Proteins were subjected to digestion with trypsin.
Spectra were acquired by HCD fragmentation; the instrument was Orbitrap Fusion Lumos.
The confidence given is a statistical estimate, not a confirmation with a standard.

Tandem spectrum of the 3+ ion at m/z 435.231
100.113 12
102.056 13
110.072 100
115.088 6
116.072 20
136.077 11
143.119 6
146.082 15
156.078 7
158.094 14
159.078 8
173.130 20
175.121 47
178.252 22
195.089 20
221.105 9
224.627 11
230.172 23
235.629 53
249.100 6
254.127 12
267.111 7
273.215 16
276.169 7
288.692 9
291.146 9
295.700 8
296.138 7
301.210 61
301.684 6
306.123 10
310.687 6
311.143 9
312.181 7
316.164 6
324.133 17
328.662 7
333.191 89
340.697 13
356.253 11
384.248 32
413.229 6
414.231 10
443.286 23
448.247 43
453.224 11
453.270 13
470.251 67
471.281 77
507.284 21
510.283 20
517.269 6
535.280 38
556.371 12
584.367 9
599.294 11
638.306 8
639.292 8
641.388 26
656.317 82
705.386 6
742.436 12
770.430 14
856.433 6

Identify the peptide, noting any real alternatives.
1. [+229.1629]-AM[+15.9949]SIGEHGTR 99%

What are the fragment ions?
imm(E) 102.056
imm(H) 110.072
y1-NH3 158.094
internal GT 159.078
y1 175.121
internal HG 195.089
tag ion 230.172
y4++ 235.629
internal EH-H2O 249.100
internal EH 267.111
a1 273.215
y2 276.169
y5-H2O++ 291.146
internal HGT 296.138
b1 301.210
internal GEH-H2O 306.123
y3-NH3 316.164
internal GEH 324.133
y6++ 328.662
y3 333.191
b2-CH4SO 384.248
b2 448.247
y4-NH3 453.224
y4 470.251
b3-CH4SO 471.281
a3 507.284
b3-H2O 517.269
b3 535.280
b4-CH4SO 584.367
y5 599.294
y6-H2O 638.306
y6-NH3 639.292
b5-CH4SO 641.388
y6 656.317
b5 705.386
b6-CH4SO 770.430
y8 856.433

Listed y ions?
y1, y2, y3, y4, y5, y6 and y8.

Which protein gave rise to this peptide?
Selenocysteine-specific elongation factor (Dhaf_4266, B8FUK1), residues 370 to 379.

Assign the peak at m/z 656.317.
The ion y6 gives the peak at m/z 656.317; it corresponds to the last 6 residues (GEHGTR), charge 1+.